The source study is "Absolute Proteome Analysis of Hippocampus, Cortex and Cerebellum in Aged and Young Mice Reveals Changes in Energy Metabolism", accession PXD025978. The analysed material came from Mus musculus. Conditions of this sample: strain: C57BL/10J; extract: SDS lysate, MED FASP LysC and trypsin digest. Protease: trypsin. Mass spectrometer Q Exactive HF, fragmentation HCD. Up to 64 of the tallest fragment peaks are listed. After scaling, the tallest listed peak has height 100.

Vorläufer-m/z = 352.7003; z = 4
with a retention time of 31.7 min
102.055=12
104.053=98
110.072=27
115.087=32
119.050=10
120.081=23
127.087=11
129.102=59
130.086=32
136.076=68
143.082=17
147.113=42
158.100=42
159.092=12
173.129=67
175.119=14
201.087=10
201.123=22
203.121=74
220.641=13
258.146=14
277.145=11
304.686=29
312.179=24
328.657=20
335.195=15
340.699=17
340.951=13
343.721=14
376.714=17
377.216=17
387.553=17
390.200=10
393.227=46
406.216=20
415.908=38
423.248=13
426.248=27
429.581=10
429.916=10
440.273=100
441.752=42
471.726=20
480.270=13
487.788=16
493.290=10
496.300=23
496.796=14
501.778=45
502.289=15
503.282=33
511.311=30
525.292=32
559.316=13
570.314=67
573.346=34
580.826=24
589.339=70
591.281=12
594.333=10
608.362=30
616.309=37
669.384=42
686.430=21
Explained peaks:
  147.113 y1 +K
  440.273 y3 +HR
  220.641 y3 2+
  511.311 y4 +A
  608.362 y5 +P
  304.686 y5 2+
  496.300 y8 2+ +RIN
  589.339 y9 2+ +W
  393.227 y9 3+
  426.248 y10 3+ +V
  129.102 y1-H2O
  130.086 y1-NH3
  423.248 y3-NH3
  487.788 y8-NH3 2+
  580.826 y9-NH3 2+
  203.121 a2
  570.314 int(WRIN)
  104.053 immonium M
  110.072 immonium H
  159.092 immonium W
Possible sequences:
  MVWRINPAHRK [0.99]
Molecular formula: C63H102N22O13S
Calculated monoisotopic mass: 1406.7717 Da
Precursor error: +0.2 ppm
Matched intensity: 46%
From protein: Cytoplasmic dynein 1 heavy chain 1 (Dync1h1, Q9JHU4)
Precursor neutral mass: 1406.772 Da
Order not fixed by the main ion series: R4-N6, H9-R10